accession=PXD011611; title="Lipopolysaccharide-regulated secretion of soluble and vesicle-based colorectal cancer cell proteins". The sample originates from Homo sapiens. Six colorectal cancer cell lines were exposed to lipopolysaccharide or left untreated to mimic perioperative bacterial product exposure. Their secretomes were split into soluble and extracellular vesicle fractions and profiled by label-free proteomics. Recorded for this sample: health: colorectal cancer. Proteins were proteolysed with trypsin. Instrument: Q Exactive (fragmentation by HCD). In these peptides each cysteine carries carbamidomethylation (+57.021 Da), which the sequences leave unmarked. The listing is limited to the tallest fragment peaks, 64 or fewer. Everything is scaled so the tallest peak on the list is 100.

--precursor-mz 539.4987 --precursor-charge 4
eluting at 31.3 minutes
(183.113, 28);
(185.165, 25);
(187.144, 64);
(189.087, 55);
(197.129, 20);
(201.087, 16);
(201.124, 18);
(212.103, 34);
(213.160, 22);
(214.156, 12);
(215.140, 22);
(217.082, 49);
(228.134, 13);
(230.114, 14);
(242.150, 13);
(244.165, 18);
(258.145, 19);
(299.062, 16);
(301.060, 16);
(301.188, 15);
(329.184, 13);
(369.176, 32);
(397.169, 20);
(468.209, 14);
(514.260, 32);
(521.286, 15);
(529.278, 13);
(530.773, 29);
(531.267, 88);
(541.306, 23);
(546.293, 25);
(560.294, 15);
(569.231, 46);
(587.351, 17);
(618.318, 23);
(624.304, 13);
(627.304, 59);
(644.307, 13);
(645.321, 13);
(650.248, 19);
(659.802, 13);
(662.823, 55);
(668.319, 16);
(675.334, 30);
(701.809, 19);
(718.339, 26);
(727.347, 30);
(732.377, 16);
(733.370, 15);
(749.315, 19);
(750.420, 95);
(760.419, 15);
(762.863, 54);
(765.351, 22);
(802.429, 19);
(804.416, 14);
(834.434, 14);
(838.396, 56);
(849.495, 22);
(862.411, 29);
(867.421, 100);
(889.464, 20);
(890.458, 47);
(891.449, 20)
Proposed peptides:
1. SEEDGLAEAPEHGTTATFHR, probability 90%
Monoisotopic mass: 2153.9614 Da | Intensity explained: 24% | Taxon: Homo sapiens | Precursor neutral mass: 2153.966 Da | Order taken from the database: S1-E2, E3-L6, P10-E11, H12-T14, T15-A16, T17-R20
Interpreted peaks:
(183.113, 28) ?;
(185.165, 25) ?;
(187.144, 64) ?;
(189.087, 55) a2;
(197.129, 20) ?;
(201.087, 16) ?;
(201.124, 18) ?;
(212.103, 34) ?;
(213.160, 22) ?;
(214.156, 12) ?;
(215.140, 22) ?;
(217.082, 49) b2;
(228.134, 13) ?;
(230.114, 14) ?;
(242.150, 13) internal-GLA;
(244.165, 18) ?;
(258.145, 19) ?;
(299.062, 16) ?;
(301.060, 16) ?;
(301.188, 15) ?;
(329.184, 13) ?;
(369.176, 32) internal-AEAP;
(397.169, 20) ?;
(468.209, 14) ?;
(514.260, 32) y9^2;
(521.286, 15) ?;
(529.278, 13) ?;
(530.773, 29) ?;
(531.267, 88) ?;
(541.306, 23) ?;
(546.293, 25) ?;
(560.294, 15) y4;
(569.231, 46) ?;
(587.351, 17) ?;
(618.318, 23) ?;
(624.304, 13) ?;
(627.304, 59) y11^2;
(644.307, 13) ?;
(645.321, 13) ?;
(650.248, 19) ?;
(659.802, 13) ?;
(662.823, 55) y12^2;
(668.319, 16) ?;
(675.334, 30) ?;
(701.809, 19) ?;
(718.339, 26) y13-H2O^2;
(727.347, 30) y13^2;
(732.377, 16) y6;
(733.370, 15) ?;
(749.315, 19) ?;
(750.420, 95) ?;
(760.419, 15) ?;
(762.863, 54) y14^2;
(765.351, 22) ?;
(802.429, 19) ?;
(804.416, 14) ?;
(834.434, 14) ?;
(838.396, 56) ?;
(849.495, 22) ?;
(862.411, 29) ?;
(867.421, 100) ?;
(889.464, 20) ?;
(890.458, 47) ?;
(891.449, 20) ?
Another precursor seems to contribute: ASAVYQALQK (2+, m/z 539.80): b3 230.114, b4 329.184, y5 587.351, y6 750.420